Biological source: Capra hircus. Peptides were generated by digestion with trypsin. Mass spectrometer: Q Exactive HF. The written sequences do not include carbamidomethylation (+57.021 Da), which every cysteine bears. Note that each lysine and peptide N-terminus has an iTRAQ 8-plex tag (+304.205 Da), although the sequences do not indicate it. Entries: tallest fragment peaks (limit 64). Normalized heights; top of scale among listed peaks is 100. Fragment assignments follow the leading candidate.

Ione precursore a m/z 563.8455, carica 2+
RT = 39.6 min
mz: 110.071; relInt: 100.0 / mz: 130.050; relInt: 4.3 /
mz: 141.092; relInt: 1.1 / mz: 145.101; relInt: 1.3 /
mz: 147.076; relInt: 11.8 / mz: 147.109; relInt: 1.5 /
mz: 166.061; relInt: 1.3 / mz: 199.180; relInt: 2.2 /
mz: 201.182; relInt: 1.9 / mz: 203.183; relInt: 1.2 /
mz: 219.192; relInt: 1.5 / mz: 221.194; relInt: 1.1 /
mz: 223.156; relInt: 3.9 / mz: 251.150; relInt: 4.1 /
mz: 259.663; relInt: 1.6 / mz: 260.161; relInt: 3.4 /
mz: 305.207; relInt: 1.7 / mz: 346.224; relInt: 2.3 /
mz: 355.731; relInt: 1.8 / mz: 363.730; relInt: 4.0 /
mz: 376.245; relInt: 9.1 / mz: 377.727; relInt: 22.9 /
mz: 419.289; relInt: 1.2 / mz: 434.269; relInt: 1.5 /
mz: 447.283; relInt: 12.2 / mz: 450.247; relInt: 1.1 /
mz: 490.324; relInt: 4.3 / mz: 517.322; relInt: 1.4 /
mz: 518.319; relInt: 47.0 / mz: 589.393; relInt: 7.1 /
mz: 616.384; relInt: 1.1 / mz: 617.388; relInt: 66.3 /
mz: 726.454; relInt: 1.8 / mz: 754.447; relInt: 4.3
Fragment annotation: {"y1 +Q": 147.076, "y2 +L": 260.161, "b1 +A": 376.245, "b2 +A": 447.283, "b3 +A": 518.319, "b4 +V": 617.388, "b5 +H": 754.447, "b5^2": 377.727, "b6^2 +L": 434.269, "y1-17": 130.050, "a2": 419.289, "a3": 490.324, "a4": 589.393, "a5": 726.454, "internal HL-28": 223.156, "internal HL": 251.150, "Imm-H": 110.071}
Peptide candidates:
1. AAAVHLLQ [0.99]
Formula: C44[13C]7H87N14[15N]O13; Calculated mass: 1125.6813 Da; Mass error: -4.3 ppm; Explained intensity: 92%; Bond coverage: 7 of 7; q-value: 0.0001; Order not fixed by the main ion series: none